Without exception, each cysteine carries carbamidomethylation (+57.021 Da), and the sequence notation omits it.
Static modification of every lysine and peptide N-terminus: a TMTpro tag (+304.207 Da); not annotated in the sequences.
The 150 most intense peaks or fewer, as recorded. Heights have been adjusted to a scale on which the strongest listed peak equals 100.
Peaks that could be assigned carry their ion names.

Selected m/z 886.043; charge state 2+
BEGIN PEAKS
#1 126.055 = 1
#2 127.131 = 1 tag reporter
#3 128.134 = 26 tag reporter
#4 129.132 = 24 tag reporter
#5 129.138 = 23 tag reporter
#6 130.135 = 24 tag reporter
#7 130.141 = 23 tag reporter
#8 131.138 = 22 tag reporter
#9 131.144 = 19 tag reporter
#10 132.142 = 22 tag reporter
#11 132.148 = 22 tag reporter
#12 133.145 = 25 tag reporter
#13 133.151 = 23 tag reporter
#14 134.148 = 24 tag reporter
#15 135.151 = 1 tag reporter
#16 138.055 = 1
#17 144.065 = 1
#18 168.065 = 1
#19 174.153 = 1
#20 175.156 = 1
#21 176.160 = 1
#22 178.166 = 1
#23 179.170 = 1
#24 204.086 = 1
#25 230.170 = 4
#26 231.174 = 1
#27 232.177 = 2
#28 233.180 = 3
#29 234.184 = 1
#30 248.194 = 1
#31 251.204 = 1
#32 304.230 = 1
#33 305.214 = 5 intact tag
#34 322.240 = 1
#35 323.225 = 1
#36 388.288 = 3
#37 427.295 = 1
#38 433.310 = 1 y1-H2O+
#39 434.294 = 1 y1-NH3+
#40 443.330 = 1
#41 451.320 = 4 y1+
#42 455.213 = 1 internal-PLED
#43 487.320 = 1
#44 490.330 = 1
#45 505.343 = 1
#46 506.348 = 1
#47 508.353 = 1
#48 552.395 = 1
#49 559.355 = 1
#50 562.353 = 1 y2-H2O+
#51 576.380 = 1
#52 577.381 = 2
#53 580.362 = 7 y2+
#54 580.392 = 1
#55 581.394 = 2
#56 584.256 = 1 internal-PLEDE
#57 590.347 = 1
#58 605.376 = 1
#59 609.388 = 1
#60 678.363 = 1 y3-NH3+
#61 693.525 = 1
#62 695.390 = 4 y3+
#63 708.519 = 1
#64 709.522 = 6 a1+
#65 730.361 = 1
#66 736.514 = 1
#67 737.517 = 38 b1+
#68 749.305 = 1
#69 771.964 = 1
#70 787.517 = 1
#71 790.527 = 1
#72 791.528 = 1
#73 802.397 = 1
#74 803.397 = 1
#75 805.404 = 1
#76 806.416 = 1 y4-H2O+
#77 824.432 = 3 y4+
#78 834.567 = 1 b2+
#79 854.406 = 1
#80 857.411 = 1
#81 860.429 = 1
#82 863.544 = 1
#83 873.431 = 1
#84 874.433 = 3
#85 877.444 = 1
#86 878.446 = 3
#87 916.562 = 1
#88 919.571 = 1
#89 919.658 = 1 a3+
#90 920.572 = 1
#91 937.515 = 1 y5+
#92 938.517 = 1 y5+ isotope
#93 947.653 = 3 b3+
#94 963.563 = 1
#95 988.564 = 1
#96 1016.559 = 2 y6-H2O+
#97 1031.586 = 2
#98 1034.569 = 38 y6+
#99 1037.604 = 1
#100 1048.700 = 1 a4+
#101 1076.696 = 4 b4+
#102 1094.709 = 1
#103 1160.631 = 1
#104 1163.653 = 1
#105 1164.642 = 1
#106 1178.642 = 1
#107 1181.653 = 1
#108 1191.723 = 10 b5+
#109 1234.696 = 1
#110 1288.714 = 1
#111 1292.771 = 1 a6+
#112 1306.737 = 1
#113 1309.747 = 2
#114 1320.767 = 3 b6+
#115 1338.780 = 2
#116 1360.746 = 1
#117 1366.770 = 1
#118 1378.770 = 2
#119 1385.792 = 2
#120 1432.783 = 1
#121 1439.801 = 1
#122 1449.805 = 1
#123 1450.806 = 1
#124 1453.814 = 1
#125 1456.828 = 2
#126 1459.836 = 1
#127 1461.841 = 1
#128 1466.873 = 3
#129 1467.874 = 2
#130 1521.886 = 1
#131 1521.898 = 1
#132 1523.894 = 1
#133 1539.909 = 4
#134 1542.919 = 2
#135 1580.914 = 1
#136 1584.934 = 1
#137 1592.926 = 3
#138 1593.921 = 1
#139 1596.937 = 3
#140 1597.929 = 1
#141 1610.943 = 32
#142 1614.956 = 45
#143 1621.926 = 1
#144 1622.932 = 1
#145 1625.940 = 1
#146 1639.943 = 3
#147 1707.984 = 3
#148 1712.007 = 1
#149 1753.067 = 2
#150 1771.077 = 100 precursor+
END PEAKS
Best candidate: KPLEDEK
Estimated confidence: very high
Modified residues: only the fixed ones
Molecular formula: C61[13C]21H138N12[15N]6O23
Intensity explained: 75%
Protein: Glutathione S-transferase alpha-3 (Gsta3, P04904)
Residues: 205-211
Species: Rattus norvegicus
Order taken from the database: none

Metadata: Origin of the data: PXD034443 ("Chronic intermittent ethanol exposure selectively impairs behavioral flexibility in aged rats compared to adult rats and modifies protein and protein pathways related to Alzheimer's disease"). Organism(s): Rattus norvegicus. Sample conditions: material: hippocampus; time: aged (70 weeks old at start); tmt mix: ethanol gavage and water gavage rats; fraction: 4. Digestion was done with trypsin. The data come from Q Exactive HF.